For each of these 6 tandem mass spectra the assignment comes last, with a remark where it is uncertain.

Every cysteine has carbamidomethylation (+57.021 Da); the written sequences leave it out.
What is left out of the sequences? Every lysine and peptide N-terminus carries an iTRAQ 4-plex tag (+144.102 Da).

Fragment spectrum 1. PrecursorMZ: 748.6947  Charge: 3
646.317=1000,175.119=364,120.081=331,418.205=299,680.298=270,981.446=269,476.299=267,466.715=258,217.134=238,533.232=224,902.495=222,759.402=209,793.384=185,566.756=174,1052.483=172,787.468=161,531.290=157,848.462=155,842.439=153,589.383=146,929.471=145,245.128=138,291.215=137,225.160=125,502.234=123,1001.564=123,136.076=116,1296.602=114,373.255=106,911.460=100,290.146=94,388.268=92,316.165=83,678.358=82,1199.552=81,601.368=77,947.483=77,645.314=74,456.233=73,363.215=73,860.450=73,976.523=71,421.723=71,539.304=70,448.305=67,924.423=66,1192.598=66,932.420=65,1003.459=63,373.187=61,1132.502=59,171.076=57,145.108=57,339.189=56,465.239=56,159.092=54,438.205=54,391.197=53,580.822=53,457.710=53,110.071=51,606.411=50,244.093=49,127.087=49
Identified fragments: [(175.119, "y1+"), (290.146, "y2+"), (533.232, "y5+"), (680.298, "y6+"), (793.384, "y7+"), (924.423, "y8+"), (981.446, "y9+"), (1052.483, "y10+"), (1199.552, "y11+"), (1296.602, "y12+"), (418.205, "b3+"), (531.290, "b4+"), (646.317, "b5+"), (759.402, "b6+"), (860.450, "b7+"), (947.483, "b8+"), (842.439, "b7-H2O+"), (929.471, "b8-H2O+"), (217.134, "internal PF-CO"), (244.093, "internal GGE"), (245.128, "internal PF"), (316.165, "internal PFA"), (373.187, "internal PFAG"), (120.081, "Imm-F"), (145.108, "tag ion")]
Match: SADLDITSPFAGMLFGGEDR isolated at M+1 (0.99)
Formula: C95[13C]3H151N24[15N]O33S
Calculated mass: 2242.0698 Da
Share of listed intensity explained: 56%
Species: Mus musculus
Residues the ladder does not order: S1-D3, G16-E18

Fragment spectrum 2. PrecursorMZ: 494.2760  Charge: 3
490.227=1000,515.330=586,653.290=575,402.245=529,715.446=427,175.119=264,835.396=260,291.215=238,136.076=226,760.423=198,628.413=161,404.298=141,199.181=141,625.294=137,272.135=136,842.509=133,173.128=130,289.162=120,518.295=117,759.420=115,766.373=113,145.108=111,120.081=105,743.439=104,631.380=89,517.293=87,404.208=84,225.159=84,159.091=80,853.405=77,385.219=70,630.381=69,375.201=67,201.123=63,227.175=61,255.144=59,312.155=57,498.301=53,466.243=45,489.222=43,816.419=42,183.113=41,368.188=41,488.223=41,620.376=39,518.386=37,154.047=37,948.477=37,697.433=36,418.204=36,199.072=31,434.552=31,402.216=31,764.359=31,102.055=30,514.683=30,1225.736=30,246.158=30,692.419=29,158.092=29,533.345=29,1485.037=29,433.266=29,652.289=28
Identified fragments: [(175.119, "y1+"), (289.162, "y2+"), (402.245, "y3+"), (515.330, "y4+"), (628.413, "y5+"), (715.446, "y6+"), (246.158, "b1+"), (375.201, "b2+"), (490.227, "b3+"), (653.290, "b4+"), (766.373, "b5+"), (853.405, "b6+"), (158.092, "y1-NH3+"), (272.135, "y2-NH3+"), (385.219, "y3-NH3+"), (498.301, "y4-NH3+"), (697.433, "y6-H2O+"), (835.396, "b6-H2O+"), (948.477, "b7-H2O+"), (625.294, "a4+"), (173.128, "internal LS-CO"), (183.113, "internal LS-H2O"), (199.181, "internal LI-CO"), (201.123, "internal LS"), (227.175, "internal LI"), (102.055, "Imm-E"), (136.076, "Imm-Y"), (145.108, "tag ion")]
Match: TEDYLSLILNR (0.99)
Formula: C63[13C]3H109N16[15N]O21
Calculated mass: 1479.8055 Da
Share of listed intensity explained: 69%
Species: Bos taurus
Residues the ladder does not order: none

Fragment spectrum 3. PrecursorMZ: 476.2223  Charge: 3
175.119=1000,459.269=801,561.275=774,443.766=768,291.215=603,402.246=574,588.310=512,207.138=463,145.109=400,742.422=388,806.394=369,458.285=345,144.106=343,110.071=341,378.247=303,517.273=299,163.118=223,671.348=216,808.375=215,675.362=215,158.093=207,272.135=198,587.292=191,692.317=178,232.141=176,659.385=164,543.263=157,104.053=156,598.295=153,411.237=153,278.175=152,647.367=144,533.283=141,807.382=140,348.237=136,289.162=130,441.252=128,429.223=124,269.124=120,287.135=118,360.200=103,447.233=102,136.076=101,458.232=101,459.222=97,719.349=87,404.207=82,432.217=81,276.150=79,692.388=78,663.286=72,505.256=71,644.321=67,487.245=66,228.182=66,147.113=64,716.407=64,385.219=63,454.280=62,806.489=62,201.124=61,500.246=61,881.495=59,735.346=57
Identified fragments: [(175.119, "y1+"), (289.162, "y2+"), (402.246, "y3+"), (517.273, "y4+"), (588.310, "y5+"), (735.346, "y6+"), (232.141, "b1+"), (360.200, "b2+"), (447.233, "b3+"), (561.275, "b4+"), (692.317, "b5+"), (158.093, "y1-NH3+"), (272.135, "y2-NH3+"), (385.219, "y3-NH3+"), (500.246, "y4-NH3+"), (671.348, "y6-CH4SO+"), (429.223, "b3-H2O+"), (543.263, "b4-H2O+"), (533.283, "a4+"), (104.053, "Imm-M"), (145.109, "tag ion")]
Match: SQSNMM[+15.9949]ADINR (0.98)
Formula: C52[13C]3H95N18[15N]O21S2
Calculated mass: 1425.6462 Da
Share of listed intensity explained: 40%
Species: Mus musculus
Residues the ladder does not order: none

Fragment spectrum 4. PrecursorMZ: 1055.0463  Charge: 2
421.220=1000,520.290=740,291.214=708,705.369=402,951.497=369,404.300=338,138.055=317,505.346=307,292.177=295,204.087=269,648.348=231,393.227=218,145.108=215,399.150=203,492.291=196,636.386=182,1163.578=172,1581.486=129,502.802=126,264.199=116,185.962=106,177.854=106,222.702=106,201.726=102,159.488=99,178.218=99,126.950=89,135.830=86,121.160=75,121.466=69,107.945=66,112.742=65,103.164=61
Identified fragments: [(291.214, "y1+"), (404.300, "y2+"), (505.346, "y3+"), (636.386, "y4+"), (951.497, "y7+"), (1163.578, "y9+"), (292.177, "b1+"), (421.220, "b2+"), (520.290, "b3+"), (648.348, "b4+"), (705.369, "b5+"), (393.227, "a2+"), (492.291, "a3+"), (399.150, "internal PN[+0.9840]GE"), (145.108, "tag ion")]
Match: FEVQGLQPN[+0.9840]GEEMTLK (0.90)
Formula: C87[13C]6H149N21[15N]2O30S
Calculated mass: 2108.0703 Da
Share of listed intensity explained: 73%
Species: Mus musculus
Residues the ladder does not order: L6-Q7, P8-N9, G10-E12

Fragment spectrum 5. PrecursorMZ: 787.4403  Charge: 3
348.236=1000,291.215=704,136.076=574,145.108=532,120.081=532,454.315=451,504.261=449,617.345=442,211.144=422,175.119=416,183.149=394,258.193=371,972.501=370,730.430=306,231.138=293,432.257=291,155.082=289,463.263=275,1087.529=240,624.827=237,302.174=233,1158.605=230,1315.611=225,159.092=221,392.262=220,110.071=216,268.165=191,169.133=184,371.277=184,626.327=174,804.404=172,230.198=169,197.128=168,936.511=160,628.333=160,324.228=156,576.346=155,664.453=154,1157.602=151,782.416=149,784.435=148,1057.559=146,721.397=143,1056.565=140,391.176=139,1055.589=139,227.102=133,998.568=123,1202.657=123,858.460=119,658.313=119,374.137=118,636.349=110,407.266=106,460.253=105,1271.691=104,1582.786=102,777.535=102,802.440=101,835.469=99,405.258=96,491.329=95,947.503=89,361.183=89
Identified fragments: [(175.119, "y1+"), (721.397, "y6+"), (858.460, "y7+"), (972.501, "y8+"), (1087.529, "y9+"), (1315.611, "y11+"), (658.313, "y11++"), (1582.786, "y14+"), (258.193, "b1+"), (454.315, "b3+"), (664.453, "b5+"), (777.535, "b6+"), (230.198, "a1+"), (268.165, "internal LPG"), (324.228, "internal PIL"), (407.266, "internal PVPI"), (110.071, "Imm-H"), (136.076, "Imm-Y"), (145.108, "tag ion")]
Match: IPVPILPGLPMN[+0.9840]NHGNYIVR isolated at M+1 (0.80)

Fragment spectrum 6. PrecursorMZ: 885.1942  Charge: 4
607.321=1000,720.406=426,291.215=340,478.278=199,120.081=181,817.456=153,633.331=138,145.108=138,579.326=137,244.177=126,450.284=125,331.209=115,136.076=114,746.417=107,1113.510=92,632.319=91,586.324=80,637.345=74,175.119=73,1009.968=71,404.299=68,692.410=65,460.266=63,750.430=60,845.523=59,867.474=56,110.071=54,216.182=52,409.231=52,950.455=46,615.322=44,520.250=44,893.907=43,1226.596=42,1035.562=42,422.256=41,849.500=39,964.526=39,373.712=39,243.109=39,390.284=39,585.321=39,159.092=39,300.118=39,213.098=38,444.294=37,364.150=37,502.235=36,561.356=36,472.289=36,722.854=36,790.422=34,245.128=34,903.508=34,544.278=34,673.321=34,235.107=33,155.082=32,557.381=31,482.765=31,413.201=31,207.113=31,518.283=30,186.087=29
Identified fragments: [(175.119, "y1+"), (632.319, "y5+"), (1113.510, "y10+"), (1226.596, "y11+"), (544.278, "y15+++"), (950.455, "y18++"), (520.250, "b4+"), (633.331, "b5+"), (746.417, "b6+"), (817.456, "b7+"), (964.526, "b8+"), (1035.562, "b9+"), (502.235, "b4-H2O+"), (615.322, "b5-H2O+"), (243.109, "internal GGQ"), (300.118, "internal DSP"), (110.071, "Imm-H"), (120.081, "Imm-F"), (136.076, "Imm-Y"), (145.108, "tag ion")]
Match: NSSSIIAFAVGGQYVPGN[+0.9840]GFSLIGAHTDSPCLR (0.90)
Formula: C153[13C]3H241N42[15N]O49S
Calculated mass: 3536.7480 Da
Share of listed intensity explained: 28%
Residues the ladder does not order: N1-S4, V10-V15, P16-N18, G19-L22, G24-D28, S29-L32

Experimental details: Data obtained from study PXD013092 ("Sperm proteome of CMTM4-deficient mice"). Species of origin: Mus musculus. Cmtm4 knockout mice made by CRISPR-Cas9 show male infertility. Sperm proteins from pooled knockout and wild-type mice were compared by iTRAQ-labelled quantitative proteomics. Pooled sperm proteins reduced with DTT, alkylated with iodoacetamide, trypsin digested overnight, iTRAQ labelled; analysed on a Q Exactive. Sample details: material: sperm; itraq mix: Cmtm4 knockout and wild type. Digestion: trypsin. Spectra were acquired on Q Exactive.